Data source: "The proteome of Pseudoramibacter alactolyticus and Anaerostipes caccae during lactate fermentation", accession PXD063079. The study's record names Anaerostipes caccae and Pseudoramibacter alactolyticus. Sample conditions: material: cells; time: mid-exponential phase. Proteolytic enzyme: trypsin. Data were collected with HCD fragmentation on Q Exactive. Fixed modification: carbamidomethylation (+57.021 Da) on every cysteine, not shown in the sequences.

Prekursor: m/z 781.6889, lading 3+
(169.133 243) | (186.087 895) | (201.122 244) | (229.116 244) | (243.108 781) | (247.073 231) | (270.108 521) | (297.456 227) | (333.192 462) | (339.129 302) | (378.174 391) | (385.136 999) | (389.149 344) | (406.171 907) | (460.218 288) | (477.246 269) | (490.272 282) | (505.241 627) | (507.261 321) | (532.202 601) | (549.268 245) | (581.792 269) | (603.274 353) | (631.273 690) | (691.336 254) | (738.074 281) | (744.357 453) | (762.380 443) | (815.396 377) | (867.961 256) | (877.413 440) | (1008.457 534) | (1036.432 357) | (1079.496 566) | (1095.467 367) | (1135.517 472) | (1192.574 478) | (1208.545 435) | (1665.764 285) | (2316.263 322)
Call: NAGYVPGDDFVLAM(ox)DAAASEWK (confidence 98%)
Elemental formula: C104H151N25O35S
Monoisotopic mass: 2342.0525 Da
Error: -3.3 ppm
Share of listed intensity explained: 70%
Bonds covered: 12 of 21
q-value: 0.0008
From protein: Enolase (eno, E6MHG6)
Residues: 234-255
Observed mass: 2342.045 Da
Order not fixed by the main ion series: N1-A2, P6-F10, A13-M14, S19-E20, W21-K22
Marked peaks: b2+ 186.087; b3+ 243.108; PGD internal 270.108; y2+ 333.192; a4+ 378.174; PGDD internal 385.136; b4-NH3+ 389.149; b4+ 406.171; a5+ 477.246; b5+ 505.241; PGDDF internal 532.202; y4+ 549.268; y5-NH3+ 603.274; PGDDFV internal 631.273; y6+ 691.336; y7-H2O+ 744.357; y7+ 762.380; y8+ 877.413; b10+ 1036.432; y20++ 1079.496; y10+ 1095.467; b11+ 1135.517; y11+ 1208.545